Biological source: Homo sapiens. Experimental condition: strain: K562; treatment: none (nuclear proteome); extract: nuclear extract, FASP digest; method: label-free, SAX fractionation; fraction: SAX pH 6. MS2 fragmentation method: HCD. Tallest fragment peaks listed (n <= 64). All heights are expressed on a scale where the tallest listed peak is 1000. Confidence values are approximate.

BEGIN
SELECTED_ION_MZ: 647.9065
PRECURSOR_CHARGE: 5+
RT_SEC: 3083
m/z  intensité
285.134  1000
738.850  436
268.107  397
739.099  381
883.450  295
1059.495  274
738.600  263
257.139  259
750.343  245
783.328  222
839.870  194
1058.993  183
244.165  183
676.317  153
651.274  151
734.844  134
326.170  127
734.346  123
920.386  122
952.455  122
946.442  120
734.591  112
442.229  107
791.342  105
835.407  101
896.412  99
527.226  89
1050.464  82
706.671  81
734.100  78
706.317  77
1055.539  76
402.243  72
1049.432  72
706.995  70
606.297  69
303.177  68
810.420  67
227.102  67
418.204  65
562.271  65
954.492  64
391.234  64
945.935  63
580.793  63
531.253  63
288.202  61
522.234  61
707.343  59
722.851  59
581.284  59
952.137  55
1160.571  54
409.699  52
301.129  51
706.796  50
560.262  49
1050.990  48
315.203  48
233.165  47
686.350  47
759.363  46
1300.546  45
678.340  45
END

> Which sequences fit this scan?
FHPGNSIHTQPEVILHQNHEEDNC(cam)VQR, 99%

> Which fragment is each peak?
a2 = 257.139, b2 = 285.134, y2 = 303.177, internal-PEV = 326.170, y3 = 402.243, y4 = 562.271, internal-PGNSIH = 606.297, y5 = 676.317, b13^2 = 722.851, y12^2 = 783.328, y6 = 791.342, y13^2 = 839.870, y14^2 = 896.412, y7 = 920.386, y8 = 1049.432, y17^2 = 1058.993, y17^2 iso1 = 1059.495

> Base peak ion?
The signal at m/z 285.134 is annotated b2: the first 2 residues (FH), charge 1+.